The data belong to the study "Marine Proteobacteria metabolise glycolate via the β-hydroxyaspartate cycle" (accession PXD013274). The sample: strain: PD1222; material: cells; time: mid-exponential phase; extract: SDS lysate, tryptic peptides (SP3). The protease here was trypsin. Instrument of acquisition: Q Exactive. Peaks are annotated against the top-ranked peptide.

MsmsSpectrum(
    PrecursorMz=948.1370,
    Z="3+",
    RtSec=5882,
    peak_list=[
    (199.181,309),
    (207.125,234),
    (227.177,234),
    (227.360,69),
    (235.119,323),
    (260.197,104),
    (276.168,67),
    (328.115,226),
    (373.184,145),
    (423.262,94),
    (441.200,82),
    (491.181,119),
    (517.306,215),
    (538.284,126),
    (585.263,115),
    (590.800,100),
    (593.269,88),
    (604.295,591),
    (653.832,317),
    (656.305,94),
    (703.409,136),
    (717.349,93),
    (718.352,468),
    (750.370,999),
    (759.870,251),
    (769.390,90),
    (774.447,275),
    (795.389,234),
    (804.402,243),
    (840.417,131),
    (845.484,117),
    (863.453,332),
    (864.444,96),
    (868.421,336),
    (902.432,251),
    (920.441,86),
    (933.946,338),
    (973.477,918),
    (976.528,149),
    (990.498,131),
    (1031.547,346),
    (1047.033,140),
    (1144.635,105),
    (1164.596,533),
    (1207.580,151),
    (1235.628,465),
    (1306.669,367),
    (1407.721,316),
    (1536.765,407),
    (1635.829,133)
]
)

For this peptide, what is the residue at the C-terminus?
Lysine [K].

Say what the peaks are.
ion	m/z
y2 +IK	260.197
y3 +Y	423.262
y4 +D	538.284
y6 +PD	750.370
y7 +L	863.453
y8 +I	976.528
y10 +GM	1164.596
y11 +A	1235.628
y13 +TA	1407.721
y15 +VE	1635.829
b3 +DTR	373.184
b5 +PD	585.263
b6 +A	656.305
b8 +VF	902.432
b9 +A	973.477
b11 +PH	1207.580
b11 2+	604.295
b12 +V	1306.669
b12 2+	653.832
b13 2+ +E	718.352
b14 +T	1536.765
b15 2+ +A	804.402
b17 2+ +AG	868.421
b18 2+ +M	933.946
b19 2+ +I	990.498
b20 2+ +L	1047.033
b14-H2O 2+	759.870
b15-H2O 2+	795.389
internal IL-CO	199.181
internal PH-CO	207.125
internal IL	227.177
internal PH	235.119
internal PDD	328.115
internal LPDD	441.200
internal PDDY	491.181

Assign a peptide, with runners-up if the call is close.
DTRPDAVFAPHVETAAGMILPDDYIK
Confidence in the match: high, 99%
Not ruled out: nothing close

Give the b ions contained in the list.
b3, b5, b6, b8, b9, b11, b12, b13, b14, b15, b17, b18, b19 and b20.

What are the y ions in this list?
y2, y3, y4, y6, y7, y8, y10, y11, y13 and y15.

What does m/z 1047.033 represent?
The ion observed at m/z 1047.033 is b20 2+. It represents the first 20 residues (DTRPDAVFAPHVETAAGMIL), charge 2+.

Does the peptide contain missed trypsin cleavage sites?
There are none.